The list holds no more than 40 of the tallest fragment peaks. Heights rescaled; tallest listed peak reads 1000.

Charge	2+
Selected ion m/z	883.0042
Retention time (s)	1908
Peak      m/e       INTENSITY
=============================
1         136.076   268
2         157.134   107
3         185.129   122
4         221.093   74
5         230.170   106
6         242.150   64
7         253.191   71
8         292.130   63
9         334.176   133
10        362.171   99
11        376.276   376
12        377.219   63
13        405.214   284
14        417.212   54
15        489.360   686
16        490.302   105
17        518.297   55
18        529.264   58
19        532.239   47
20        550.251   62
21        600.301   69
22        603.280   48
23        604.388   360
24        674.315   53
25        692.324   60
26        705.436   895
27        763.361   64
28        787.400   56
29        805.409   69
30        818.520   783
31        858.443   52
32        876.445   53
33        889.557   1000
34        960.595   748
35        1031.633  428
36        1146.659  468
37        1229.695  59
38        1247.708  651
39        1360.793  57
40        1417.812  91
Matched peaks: y(1) 376.276, y(2) 489.360, y(3) 604.388, y(4) 705.436, y(5) 818.520, y(6) 889.557, y(7) 960.595, y(8) 1031.633, y(9) 1146.659, y(10) 1247.708, y(11) 1360.793, y(12) 1417.812, b(2) 185.129, b(4) 405.214, b(5) 518.297, b(8) 805.409, b(9) 876.445, y(10)-H2O 1229.695, b(8)-H2O 787.400, b(9)-H2O 858.443, a(2) 157.134, a(4) 377.219, a(5) 490.302, internal YG 221.093, internal LYG 334.176, immonium Y 136.076, tag ion 230.170
Top hit: ALYGLTDAAALTDLK[TMT6plex]
Match confidence: confident
Other candidates: none
Modifications: a TMT 6/10/11-plex tag on K15
Elemental formula: C77[13C]4H134N17[15N]O25
Precursor mass error: +3.8 ppm
Explained intensity: 91%
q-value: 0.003
Protein's organism: Chlamydomonas reinhardtii

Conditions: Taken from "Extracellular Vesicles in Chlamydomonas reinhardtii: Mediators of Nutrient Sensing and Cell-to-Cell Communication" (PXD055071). Species sampled: Chlamydomonas reinhardtii. The digest was prepared with trypsin. Setup: Orbitrap Fusion, HCD.